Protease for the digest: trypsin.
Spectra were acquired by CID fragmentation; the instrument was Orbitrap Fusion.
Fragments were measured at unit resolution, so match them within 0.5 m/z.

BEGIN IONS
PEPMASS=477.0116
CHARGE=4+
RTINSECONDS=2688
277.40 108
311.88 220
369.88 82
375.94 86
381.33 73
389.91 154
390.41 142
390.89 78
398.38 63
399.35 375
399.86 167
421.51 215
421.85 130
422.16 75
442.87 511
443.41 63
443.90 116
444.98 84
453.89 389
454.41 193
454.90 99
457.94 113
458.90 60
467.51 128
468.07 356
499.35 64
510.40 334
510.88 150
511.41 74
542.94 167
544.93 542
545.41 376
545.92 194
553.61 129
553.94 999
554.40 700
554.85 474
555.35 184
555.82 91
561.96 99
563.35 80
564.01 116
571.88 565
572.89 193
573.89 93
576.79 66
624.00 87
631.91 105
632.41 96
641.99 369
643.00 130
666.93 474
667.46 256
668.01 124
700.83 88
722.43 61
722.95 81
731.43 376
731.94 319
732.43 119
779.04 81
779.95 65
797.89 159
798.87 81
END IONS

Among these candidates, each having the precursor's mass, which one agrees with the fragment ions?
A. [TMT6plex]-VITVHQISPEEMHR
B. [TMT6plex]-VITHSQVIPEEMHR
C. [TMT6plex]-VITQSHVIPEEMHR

A, [TMT6plex]-VITVHQISPEEMHR. Matched b and y ions: 22 for A, 12 for B and 13 for C.

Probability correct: 0.99
What each peak is:
311.88: y2
442.87: y3
571.88: y4
700.83: y5
797.89: y6
399.35: y6++
499.35: y8++
563.35: y9++
631.91: y10++
542.94: b3
641.99: b4
779.04: b5
389.91: b5++
453.89: b6++
510.40: b7++
553.94: b8++
666.93: b10++
731.43: b11++
572.89: y4 13C
643.00: b4 13C
798.87: y6 13C